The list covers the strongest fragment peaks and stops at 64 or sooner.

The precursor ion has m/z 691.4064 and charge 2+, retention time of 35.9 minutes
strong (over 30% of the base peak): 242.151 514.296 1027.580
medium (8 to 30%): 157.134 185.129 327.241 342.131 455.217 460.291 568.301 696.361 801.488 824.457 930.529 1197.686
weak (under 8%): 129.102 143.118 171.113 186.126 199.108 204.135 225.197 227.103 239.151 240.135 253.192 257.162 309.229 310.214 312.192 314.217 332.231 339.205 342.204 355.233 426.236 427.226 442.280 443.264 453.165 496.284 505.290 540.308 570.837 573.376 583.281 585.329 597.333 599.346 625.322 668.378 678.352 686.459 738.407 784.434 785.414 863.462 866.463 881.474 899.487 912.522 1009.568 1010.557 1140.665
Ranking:
* AIGLPEDLIQKGK (99%)
Theoretical neutral mass: 1380.7977 Da
Mass error: +0.4 ppm
From protein: Fatty acid-binding protein, liver (Fabp1, P12710)
Measured neutral mass: 1380.798 Da
Residues whose order the peaks leave open: A1-I2, G12-K13
Fragment ions: 129.102 is y1-H2O; 143.118 is int IG-CO; 157.134 is a2; 171.113 is int IG; 185.129 is b2; 186.126 is y2-H2O; 199.108 is int PE-CO; 204.135 is y2; 227.103 is int PE; 242.151 is b3; 257.162 is int QK; 327.241 is a4; 332.231 is y3; 342.131 is int PED; 342.204 is int DLI; 355.233 is b4; 442.280 is y4-H2O; 443.264 is y4-NH3; 455.217 is int LPED; 460.291 is y4; 505.290 is y9-H2O(2+); 514.296 is y9(2+); 568.301 is int PEDLI; 570.837 is y10(2+); 573.376 is y5; 599.346 is y11(2+); 678.352 is b7-H2O; 686.459 is y6; 696.361 is b7; 801.488 is y7; 912.522 is y8-H2O; 930.529 is y8; 1009.568 is y9-H2O; 1010.557 is y9-NH3; 1027.580 is y9; 1140.665 is y10; 1197.686 is y11

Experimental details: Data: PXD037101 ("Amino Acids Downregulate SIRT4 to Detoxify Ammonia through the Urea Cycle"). Sampled organism(s): Mus musculus. Recorded for this sample: material: liver; extract: carbamyl-lysine peptide immunoenrichment. Digestion protease: trypsin. The instrument was Orbitrap Fusion Lumos, and the fragmentation method was HCD.